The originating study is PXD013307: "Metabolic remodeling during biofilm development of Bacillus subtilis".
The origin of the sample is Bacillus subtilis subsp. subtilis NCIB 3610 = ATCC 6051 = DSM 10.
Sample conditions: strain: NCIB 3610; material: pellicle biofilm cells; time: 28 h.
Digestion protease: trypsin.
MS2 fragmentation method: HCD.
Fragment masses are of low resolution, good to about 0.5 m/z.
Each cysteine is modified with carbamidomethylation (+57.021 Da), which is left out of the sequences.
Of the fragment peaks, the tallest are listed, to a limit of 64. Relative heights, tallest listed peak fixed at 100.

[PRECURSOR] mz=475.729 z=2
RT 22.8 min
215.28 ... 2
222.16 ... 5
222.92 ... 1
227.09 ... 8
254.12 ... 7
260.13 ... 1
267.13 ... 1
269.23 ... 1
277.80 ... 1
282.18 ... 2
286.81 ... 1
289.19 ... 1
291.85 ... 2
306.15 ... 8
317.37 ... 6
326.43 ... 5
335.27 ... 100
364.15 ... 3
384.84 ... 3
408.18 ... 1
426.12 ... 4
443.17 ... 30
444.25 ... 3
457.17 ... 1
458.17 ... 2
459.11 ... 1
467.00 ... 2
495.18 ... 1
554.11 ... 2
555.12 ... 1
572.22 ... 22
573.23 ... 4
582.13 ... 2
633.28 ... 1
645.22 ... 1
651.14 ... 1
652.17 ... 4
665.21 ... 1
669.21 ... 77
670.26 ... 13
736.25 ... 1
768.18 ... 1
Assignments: {"y2": 306.15, "y3": 443.17, "y4": 572.22, "y5": 669.21, "y5^2+": 335.27, "y6^2+": 384.84, "y3-NH3": 426.12, "y4-H2O": 554.11, "y5-NH3": 652.17, "a3": 254.12, "y3 M+1": 444.25, "y4-H2O M+1": 555.12, "y4 M+1": 573.23, "y5 M+1": 670.26}
Putative peptide: [Gln->pyro-Glu]-QAVPEHMR
Conf.: secure, 99%
Modified residues: cyclisation to pyroglutamate on the N-terminus
Elemental formula: C40H63N13O12S
Monoisotopic mass: 949.4440 Da
Share of listed intensity explained: 82%
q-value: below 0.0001
Species: Bacillus subtilis
Measured neutral mass: 949.443 Da
Order not fixed by the main ion series: Q1-A2, M7-R8